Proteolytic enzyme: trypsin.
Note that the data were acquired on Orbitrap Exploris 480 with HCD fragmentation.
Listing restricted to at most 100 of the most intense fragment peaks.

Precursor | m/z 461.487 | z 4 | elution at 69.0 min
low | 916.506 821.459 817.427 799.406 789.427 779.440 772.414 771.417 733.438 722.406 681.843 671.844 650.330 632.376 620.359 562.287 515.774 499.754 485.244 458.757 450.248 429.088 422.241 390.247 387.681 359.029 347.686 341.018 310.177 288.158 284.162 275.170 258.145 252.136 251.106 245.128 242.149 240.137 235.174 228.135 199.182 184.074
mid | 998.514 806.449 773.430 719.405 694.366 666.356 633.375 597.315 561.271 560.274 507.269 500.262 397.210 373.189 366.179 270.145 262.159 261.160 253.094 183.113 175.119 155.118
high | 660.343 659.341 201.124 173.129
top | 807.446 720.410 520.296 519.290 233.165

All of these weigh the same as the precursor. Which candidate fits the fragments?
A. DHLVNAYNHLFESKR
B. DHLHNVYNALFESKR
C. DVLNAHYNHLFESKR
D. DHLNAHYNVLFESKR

DHLVNAYNHLFESKR, labeled A.

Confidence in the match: almost certain, 99%
Marked peaks:
mz,ion
175.119,y1
390.247,y3
519.290,y4
666.356,y5
779.440,y6
916.506,y7
458.757,y7++
515.774,y8++
597.315,y9++
253.094,b2
366.179,b3
650.330,b6
450.248,y7-NH3++
507.269,y8-NH3++
561.271,b5-H2O